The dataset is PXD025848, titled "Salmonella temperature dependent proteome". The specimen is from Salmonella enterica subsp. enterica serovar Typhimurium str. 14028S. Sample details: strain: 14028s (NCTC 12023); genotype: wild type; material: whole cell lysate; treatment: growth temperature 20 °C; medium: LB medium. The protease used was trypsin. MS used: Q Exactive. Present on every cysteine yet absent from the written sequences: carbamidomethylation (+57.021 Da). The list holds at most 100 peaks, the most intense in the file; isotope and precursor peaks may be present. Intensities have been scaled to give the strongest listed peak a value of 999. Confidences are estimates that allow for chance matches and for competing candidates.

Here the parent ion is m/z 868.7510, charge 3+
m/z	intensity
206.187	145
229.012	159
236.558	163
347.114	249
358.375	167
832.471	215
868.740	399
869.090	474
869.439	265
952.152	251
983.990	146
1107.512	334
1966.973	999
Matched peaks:
ion	m/z
b2	347.114
y17++	983.990
y10-NH3	1107.512
y17	1966.973
Candidates, best first:
  WCYKPFEDLIQPARATDDHNK (prob. 0.60)
Measured neutral mass: 2603.231 Da